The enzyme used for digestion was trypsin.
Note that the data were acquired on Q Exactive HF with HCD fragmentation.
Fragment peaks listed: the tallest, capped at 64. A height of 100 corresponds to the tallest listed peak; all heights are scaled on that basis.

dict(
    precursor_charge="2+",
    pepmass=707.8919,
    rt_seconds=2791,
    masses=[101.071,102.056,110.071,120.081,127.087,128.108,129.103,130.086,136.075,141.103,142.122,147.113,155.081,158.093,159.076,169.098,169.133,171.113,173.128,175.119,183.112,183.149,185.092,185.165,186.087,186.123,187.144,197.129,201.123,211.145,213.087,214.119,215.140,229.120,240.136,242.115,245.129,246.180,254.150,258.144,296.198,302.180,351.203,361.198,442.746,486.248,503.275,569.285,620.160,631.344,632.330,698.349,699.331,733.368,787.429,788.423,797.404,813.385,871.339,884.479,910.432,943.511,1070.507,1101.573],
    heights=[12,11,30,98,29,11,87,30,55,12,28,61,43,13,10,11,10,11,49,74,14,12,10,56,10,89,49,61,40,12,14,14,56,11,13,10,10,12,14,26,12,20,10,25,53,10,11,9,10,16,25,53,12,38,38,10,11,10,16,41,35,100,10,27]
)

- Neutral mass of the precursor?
  By the relation M = (m/z − 1.00728) × 2, M is 1413.769 Da.

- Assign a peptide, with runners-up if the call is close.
  1. LTVGTPLTEQEVK (confidence 99%)

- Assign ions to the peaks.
  y8 at 943.511 | y1-H2O at 129.103 | b2-H2O at 197.129 | y1 at 147.113 | b2 at 215.140 | a2 at 187.144 | y6 at 733.368 | y1-NH3 at 130.086 | y10 at 1101.573 | int. TVG at 258.144 | y5 at 632.330 | int. TVG-H2O at 240.136 | y2 at 246.180 | imm. Q at 101.071 | b3-H2O at 296.198 | imm. E at 102.056 | y4 at 503.275 | y4-NH3 at 486.248

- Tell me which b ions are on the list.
  b2.